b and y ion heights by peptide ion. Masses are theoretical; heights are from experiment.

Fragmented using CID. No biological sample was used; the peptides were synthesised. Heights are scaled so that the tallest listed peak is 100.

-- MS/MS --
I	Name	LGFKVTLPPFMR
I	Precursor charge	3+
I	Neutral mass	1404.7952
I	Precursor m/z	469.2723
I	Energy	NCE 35
ProductMz | Height (%) | Annotation
---: | ---: | ---:
275.644 | 1 | y4^2
324.170 | 100 | y5^2
380.712 | 11 | y6^2
428.768 | 16 | b8^2
453.228 | 2 | y3
550.281 | 29 | y4
550.829 | 9 | b10^2
618.352 | 3 | y10^2
646.392 | 5 | b6
647.333 | 20 | y5
759.476 | 48 | b7
760.417 | 20 | y6

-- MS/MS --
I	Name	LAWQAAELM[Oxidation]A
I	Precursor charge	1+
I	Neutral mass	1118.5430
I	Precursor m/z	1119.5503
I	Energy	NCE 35
ProductMz | Height (%) | Annotation
---: | ---: | ---:
499.266 | 2 | b4
550.254 | 3 | y5
570.303 | 5 | b5
621.291 | 8 | y6
641.341 | 9 | b6
749.350 | 6 | y7
770.383 | 47 | b7
883.467 | 76 | b8
935.429 | 21 | y8
1030.503 | 100 | b9

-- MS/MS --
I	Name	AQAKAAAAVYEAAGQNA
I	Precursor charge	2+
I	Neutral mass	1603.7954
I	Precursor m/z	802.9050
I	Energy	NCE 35
ProductMz | Height (%) | Annotation
---: | ---: | ---:
271.140 | 2 | b3
332.156 | 3 | y3
342.195 | 3 | b8^2
389.178 | 10 | y4
399.235 | 5 | b4
460.215 | 10 | y5
470.272 | 5 | b5
473.261 | 2 | b10^2
531.252 | 11 | y6
537.783 | 3 | b11^2
541.309 | 12 | b6
573.301 | 10 | b12^2
608.820 | 6 | b13^2
612.346 | 17 | b7
637.330 | 5 | b14^2
660.295 | 17 | y7
667.839 | 7 | y14^2
683.383 | 31 | b8
701.360 | 27 | b15^2
703.357 | 17 | y15^2
758.381 | 100 | b16^2
767.386 | 16 | y16^2
782.452 | 67 | b9
823.358 | 40 | y8
922.427 | 37 | y9
945.515 | 18 | b10
993.464 | 10 | y10
1064.501 | 6 | y11
1074.558 | 21 | b11
1135.538 | 2 | y12
1145.595 | 17 | b12
1206.575 | 2 | y13
1216.632 | 27 | b13
1273.654 | 8 | b14
1334.670 | 1 | y14
1401.712 | 5 | b15
1405.707 | 3 | y15